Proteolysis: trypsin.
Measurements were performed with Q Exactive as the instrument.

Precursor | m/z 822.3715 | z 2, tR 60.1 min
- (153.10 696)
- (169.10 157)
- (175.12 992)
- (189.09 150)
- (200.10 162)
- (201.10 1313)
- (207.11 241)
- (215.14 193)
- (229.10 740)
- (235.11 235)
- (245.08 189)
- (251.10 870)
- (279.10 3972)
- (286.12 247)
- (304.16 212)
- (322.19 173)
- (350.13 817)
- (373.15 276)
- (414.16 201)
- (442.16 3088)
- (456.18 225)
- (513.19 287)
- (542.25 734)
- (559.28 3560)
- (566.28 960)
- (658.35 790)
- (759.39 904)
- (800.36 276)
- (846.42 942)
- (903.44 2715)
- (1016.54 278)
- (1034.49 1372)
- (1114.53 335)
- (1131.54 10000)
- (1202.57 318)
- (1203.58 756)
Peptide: YDYAPMGSTVPASER (prob. 99%)
Modified residues: none; Chemical formula: C71H106N18O25S; Calculated monoisotopic mass: 1642.7297 Da; Mass error: -0.8 ppm; Explained intensity: 92%; Bonds covered: 11 of 14; Precursor neutral mass: 1642.728 Da; Order not shown by the fragments: Y1-D2, P11-S13
Annotated peaks: int AP (169.10) | y1 (175.12) | int ST (189.09) | int PM-CO (201.10) | int YA-CO (207.11) | int PM (229.10) | int YA (235.11) | a2 (251.10) | b2 (279.10) | int PMG (286.12) | y2 (304.16) | int DYA (350.13) | int PMGS (373.15) | a3 (414.16) | b3 (442.16) | b4 (513.19) | y5-NH3 (542.25) | y5 (559.28) | y11^2+ (566.28) | y6 (658.35) | y7 (759.39) | y8 (846.42) | y9 (903.44) | y10 (1034.49) | y11 (1131.54) | y12 (1202.57)